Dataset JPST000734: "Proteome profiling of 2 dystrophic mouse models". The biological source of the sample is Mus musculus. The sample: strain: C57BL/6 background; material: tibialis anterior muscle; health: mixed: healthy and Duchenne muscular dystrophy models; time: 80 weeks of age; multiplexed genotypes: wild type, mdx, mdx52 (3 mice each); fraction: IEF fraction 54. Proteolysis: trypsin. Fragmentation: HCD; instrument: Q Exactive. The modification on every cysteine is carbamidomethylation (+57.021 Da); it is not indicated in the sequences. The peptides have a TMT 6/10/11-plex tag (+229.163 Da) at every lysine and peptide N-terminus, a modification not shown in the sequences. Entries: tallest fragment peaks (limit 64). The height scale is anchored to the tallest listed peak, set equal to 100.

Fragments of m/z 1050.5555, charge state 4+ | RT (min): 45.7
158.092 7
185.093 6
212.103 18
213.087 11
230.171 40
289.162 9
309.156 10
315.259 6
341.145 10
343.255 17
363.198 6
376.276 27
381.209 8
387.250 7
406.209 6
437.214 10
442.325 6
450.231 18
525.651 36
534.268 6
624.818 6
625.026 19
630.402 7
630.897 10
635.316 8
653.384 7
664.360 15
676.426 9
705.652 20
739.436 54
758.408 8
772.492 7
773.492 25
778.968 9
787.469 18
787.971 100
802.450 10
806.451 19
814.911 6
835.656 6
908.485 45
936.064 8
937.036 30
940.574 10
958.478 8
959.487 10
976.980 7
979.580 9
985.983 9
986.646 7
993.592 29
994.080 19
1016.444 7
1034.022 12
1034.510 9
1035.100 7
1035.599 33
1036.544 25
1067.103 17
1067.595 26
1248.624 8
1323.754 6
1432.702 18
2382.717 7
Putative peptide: AKDKESLDPSNLM[+15.9949]PPPNQTPSPDQPFTLSTSR [0.90]
Mods: oxidation on M13
Formula: C174[13C]12H299N44[15N]3O60S
Calculated monoisotopic mass: 4198.1825 Da
Share of listed intensity explained: 57%
Cleavages seen: 12 of 31
Protein: Holocytochrome c-type synthase (Hccs, P53702)
Protein positions: 77-108
Taxon: Mus musculus
Observed mass: 4198.193 Da
Residues whose order the peaks leave open: A1-D3, K4-E5, S6-D8, P9-N11, L12-M13, P14-T19, P20-S21, P22-D23, P25-F26, T27-L28, T30-R32
Interpreted peaks:
- 363.20: y3+
- 450.23: y4+
- 664.36: y6+
- 908.49: y8+
- 1036.54: y9+
- 1248.62: y11+
- 624.82: y11++
- 1432.70: y13+
- 1034.02: y19++
- 773.49: b3+
- 387.25: b3++
- 630.40: b5++
- 787.97: b8++
- 525.65: b8+++
- 937.04: b11++
- 625.03: b11+++
- 1067.10: b13++
- 158.09: y1-NH3+
- 976.98: y18-NH3++
- 778.97: b8-H2O++
- 185.09: internal PS
- 212.10: internal PN
- 213.09: internal DP
- 309.16: internal PPN
- 341.15: internal PDQ
- 406.21: internal PPPN
- 437.21: internal PPNQ
- 534.27: internal PPPNQ
- 635.32: internal PPPNQT
- 230.17: intact tag
- 1067.60: b13++ isotope